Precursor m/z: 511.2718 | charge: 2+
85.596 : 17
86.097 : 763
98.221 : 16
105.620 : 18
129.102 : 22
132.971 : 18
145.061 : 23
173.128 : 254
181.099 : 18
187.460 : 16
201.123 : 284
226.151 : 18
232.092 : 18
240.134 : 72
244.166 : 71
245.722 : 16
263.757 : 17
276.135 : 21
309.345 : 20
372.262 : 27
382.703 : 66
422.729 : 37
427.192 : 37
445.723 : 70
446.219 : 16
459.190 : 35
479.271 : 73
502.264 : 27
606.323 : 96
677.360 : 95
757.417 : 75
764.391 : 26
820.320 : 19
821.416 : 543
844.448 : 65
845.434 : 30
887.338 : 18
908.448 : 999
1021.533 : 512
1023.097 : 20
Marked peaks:
  244.166 y2+ +PK
  372.262 y3+ +K
  606.323 y5+ +SM[Oxidation]
  677.360 y6+ +A
  764.391 y7+ +S
  382.703 y7++
  821.416 y8+ +G
  908.448 y9+ +S
  201.123 b2+ +IS
  129.102 y1-H2O+
  757.417 y8-CH4SO+
  844.448 y9-CH4SO+
  445.723 y9-H2O++
  446.219 y9-NH3++
  240.134 b3-H2O+
  173.128 a2+
  479.271 p-CH4SO++
  502.264 p-H2O++
  1021.533 p+
  145.061 SG internal
  232.092 SGS internal
  276.135 M[Oxidation]K internal
  86.097 imm. L/I
Best match: ISGSASM[Oxidation]KPK
Confidence: 0.99
Modified residues: oxidation on M7; Monoisotopic mass: 1020.5274 Da; Mass error: +1.6 ppm; Explained intensity: 92%; Bond coverage: 7 of 9; Termini: one end was not made by the enzyme; Residues the ladder does not order: S6-M7, P9-K10

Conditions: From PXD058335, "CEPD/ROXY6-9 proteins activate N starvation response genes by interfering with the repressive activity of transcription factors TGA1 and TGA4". Source organism: Arabidopsis thaliana. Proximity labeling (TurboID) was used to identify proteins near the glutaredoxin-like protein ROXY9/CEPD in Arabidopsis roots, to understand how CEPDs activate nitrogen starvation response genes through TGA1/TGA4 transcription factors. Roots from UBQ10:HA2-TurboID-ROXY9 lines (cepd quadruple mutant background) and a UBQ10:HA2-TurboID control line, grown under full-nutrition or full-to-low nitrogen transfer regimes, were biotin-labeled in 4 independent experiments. The sample: strain: Col-0; material: root; treatment: biotin 150 µM, 1 h; extract: streptavidin pull-down of biotinylated proteins. The digesting enzyme was trypsin. Note that the instrument was Q Exactive HF. Processing: isotope clusters collapsed and converted to charge 1; other peaks left as measured.